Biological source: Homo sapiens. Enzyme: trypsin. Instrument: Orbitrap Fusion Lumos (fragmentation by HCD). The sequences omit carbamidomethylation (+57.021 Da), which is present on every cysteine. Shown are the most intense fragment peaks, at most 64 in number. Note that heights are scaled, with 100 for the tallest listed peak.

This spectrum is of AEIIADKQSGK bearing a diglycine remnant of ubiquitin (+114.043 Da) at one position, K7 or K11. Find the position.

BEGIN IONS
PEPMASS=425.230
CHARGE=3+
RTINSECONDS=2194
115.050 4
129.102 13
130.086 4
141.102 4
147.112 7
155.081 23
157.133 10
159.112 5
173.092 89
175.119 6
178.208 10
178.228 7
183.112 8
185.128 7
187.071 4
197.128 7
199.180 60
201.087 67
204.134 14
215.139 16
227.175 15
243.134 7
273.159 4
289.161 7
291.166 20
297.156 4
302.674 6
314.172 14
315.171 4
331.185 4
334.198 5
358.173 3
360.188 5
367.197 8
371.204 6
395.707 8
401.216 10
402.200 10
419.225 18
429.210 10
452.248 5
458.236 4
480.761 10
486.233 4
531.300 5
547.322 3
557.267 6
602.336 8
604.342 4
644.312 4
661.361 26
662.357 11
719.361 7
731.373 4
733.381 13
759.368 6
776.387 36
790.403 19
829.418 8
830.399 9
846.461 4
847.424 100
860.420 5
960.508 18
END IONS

Assigned site K7: AEIIADK[+114.0429]QSGK. Judged by y1 at 147.112, y2 at 204.134 and y3 at 291.166, the fit is to K7 and not to K11.

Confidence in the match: 99%
Matched peaks: y1-18 (129.10); y1-17 (130.09); y1 (147.11); int. IA-28 (157.13); a2 (173.09); int. IA (185.13); int. AD (187.07); int. II-28 (199.18); b2 (201.09); y2 (204.13); int. EI-28 (215.14); int. II (227.18); int. EI (243.13); y3-18 (273.16); y3 (291.17); b3 (314.17); y5(2+) (331.19); int. DK[+114.0429] (358.17); int. K[+114.0429]Q (371.20); y4-18 (401.22); y4-17 (402.20); y4 (419.23); int. ADK[+114.0429] (429.21); int. K[+114.0429]QS (458.24); y8(2+) (480.76); int. DK[+114.0429]Q (486.23); int. ADK[+114.0429]Q (557.27); y5 (661.36); y6-17 (759.37); y6 (776.39); y7-18 (829.42); y7-17 (830.40); y7 (847.42); y8 (960.51)